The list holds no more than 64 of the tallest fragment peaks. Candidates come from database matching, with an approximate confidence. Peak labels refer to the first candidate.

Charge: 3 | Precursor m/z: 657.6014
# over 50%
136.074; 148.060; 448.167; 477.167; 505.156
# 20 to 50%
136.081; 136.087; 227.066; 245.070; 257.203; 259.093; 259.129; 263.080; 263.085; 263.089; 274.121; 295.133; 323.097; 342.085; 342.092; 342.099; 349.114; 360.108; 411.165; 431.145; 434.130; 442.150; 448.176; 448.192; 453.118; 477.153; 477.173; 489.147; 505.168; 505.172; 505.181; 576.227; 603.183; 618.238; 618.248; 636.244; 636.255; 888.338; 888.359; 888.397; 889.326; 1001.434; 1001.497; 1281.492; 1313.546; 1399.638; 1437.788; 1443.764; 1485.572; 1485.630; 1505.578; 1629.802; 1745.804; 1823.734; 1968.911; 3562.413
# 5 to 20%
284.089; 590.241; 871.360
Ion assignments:
| m/z | ion |
|---|---|
| 148.06 | y1 |
| 263.09 | y2 |
| 448.17 | y4 |
| 576.23 | y5 |
| 360.11 | b3 |
| 636.26 | b5 |
| 1823.73 | b15 |
| 431.15 | y4-NH3 |
| 227.07 | b2-H2O |
| 342.09 | b3-H2O |
| 505.16 | b4-H2O |
| 618.24 | b5-H2O |
| 136.07 | imm Y |
Ranked matches: {"EDDYIKSWEDNQQGDE": "90%"}
Calculated monoisotopic mass: 1969.7814 Da
Explained intensity: 28%
Bond coverage: 6 of 15
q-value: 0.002
Order not fixed by the main ion series: E1-D3, Y4-I5, K6-N11, Q13-G14

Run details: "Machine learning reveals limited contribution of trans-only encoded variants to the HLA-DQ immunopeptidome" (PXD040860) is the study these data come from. The sample derives from Homo sapiens. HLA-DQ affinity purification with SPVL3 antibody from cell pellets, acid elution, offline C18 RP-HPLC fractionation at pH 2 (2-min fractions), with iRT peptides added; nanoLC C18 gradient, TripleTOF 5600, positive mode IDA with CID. Recorded for this sample: run type: fraction series; strain: IHW09004; material: HLA-homozygous B lymphoblastoid cells; medium: RPMI with 15% fetal bovine serum and sodium pyruvate; extract: HLA-DQ-bound peptides (SPVL3 antibody affinity eluate); fraction: RP-HPLC fraction 20. Was there a digestion step? No, the peptides were measured without protease treatment. Mass spectrometer used: TripleTOF 5600.